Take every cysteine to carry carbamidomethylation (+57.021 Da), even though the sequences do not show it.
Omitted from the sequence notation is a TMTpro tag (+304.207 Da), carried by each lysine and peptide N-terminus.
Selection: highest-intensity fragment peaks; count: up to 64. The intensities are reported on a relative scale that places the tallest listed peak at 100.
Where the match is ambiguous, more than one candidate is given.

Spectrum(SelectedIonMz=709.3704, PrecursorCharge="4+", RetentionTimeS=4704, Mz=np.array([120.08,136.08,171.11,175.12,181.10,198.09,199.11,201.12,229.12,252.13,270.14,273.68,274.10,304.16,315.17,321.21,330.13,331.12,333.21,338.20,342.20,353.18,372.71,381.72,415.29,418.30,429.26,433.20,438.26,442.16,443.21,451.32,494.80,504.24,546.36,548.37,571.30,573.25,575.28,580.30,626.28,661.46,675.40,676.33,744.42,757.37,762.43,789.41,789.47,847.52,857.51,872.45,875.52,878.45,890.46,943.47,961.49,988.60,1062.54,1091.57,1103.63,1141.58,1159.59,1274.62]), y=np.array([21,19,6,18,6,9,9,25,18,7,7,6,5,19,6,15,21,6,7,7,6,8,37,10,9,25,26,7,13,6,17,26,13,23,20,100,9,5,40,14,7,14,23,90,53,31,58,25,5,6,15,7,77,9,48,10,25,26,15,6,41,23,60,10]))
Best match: IQESLIDLEGSADPTATLTAAEER
Certainty: secure, 99%
Elemental formula: C114[13C]7H201N29[15N]2O46
Monoisotopic mass: 2833.4518 Da
Matched intensity: 67%
From protein: Syndetin (Vps50, Q8CI71)
Neutral mass: 2833.452 Da
Fragment annotation:
m/z 676.33: y6
m/z 875.52: b5
m/z 1159.59: y11
m/z 762.43: b4
m/z 744.42: b4-H2O
m/z 890.46: y8
m/z 1103.63: b7
m/z 575.28: y5
m/z 988.60: b6
m/z 418.30: b1
m/z 201.12: int. SL
m/z 961.49: y9
m/z 789.41: y7
m/z 504.24: y4
m/z 1141.58: y11-H2O
m/z 675.40: b3
m/z 330.13: int. AEE
m/z 546.36: b2
m/z 304.16: y2
m/z 229.12: int. ID
m/z 175.12: y1
m/z 1062.54: y10
m/z 857.51: b5-H2O
m/z 580.30: y11(2+)
m/z 1274.62: y12
m/z 571.30: y11-H2O(2+)
m/z 199.11: int. PT
m/z 270.14: int. PTA
m/z 872.45: y8-H2O
m/z 433.20: y3
m/z 252.13: int. PTA-H2O
m/z 342.20: int. LID
m/z 847.52: a5
m/z 331.12: int. GSAD
m/z 181.10: int. PT-H2O
m/z 171.11: int. PT-CO
m/z 274.10: int. EGS

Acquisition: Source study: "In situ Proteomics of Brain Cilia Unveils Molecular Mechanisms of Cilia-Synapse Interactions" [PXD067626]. The sample originates from Mus musculus. Streptavidin bead enrichment of biotinylated proteins, on-bead trypsin digestion, TMTpro labelling, pooling, high-pH reversed-phase fractionation (6 or 12 fractions); nanoLC on Accucore C18 with FAIMS on Orbitrap Exploris 480 or Ascend, HCD MS2. Sample conditions: extract: streptavidin-enriched biotinylated proteins; fraction: fraction 4. Peptides were generated by digestion with trypsin. Fragmentation | HCD.